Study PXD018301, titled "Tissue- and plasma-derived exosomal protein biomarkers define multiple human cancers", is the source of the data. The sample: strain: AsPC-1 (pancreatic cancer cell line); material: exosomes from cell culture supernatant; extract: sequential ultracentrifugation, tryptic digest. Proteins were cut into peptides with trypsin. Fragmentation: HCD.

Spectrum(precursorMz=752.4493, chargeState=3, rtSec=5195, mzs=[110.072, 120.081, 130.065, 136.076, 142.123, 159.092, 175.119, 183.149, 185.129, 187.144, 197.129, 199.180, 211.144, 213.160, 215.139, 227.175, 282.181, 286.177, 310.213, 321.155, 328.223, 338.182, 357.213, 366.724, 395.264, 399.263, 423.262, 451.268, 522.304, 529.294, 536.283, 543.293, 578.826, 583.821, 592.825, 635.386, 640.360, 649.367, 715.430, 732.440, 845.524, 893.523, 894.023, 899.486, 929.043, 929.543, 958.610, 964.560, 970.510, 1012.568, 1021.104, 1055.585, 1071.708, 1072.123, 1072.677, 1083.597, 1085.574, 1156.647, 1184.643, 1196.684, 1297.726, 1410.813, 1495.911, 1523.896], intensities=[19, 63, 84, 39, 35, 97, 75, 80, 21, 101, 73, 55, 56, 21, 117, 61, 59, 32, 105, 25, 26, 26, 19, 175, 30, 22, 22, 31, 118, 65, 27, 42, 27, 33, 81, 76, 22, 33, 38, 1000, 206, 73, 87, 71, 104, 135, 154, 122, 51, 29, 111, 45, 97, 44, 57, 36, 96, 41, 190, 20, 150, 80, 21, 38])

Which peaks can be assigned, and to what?
175.119: y1; 338.182: y2; 451.268: y3; 522.304: y4; 635.386: y5; 732.440: y6; 366.724: y6++; 845.524: y7; 423.262: y7++; 958.610: y8; 893.523: y15++; 929.043: y16++; 964.560: y17++; 1021.104: y18++; 215.139: b2; 328.223: b3; 399.263: b4; 899.486: b9; 1085.574: b10; 543.293: b10++; 1184.643: b11; 592.825: b11++; 1297.726: b12; 649.367: b12++; 1410.813: b13; 1523.896: b14; 321.155: y2-NH3; 197.129: b2-H2O; 310.213: b3-H2O; 583.821: b11-H2O++; 640.360: b12-H2O++; 187.144: a2; 1156.647: a11; 183.149: int(LP-CO); 185.129: int(LA); 199.180: int(LL-CO); 211.144: int(LP); 213.160: int(VL); 227.175: int(LL); 282.181: int(PLA); 286.177: int(TLA); 357.213: int(TLAA); 395.264: int(LPLA); 136.076: imm. Y; 159.092: imm. W; 894.023: y15++ iso1; 929.543: y16++ iso1

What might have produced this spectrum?
1. LTLAAGTRDWVLLLPLALYR, probability 95%

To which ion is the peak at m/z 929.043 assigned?
Ion: y16++. m/z: 929.043. Corresponds to the last 16 residues (AGTRDWVLLLPLALYR), charge 2+.

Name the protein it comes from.
Gag-Pol polyprotein (A0A240FAT1, Mus musculus), residues 1562 to 1581 (other genes whose proteins hold it: 6).

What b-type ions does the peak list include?
b2, b3, b4, b9, b10, b11, b12, b13 and b14.

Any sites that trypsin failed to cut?
1 in total, after R8.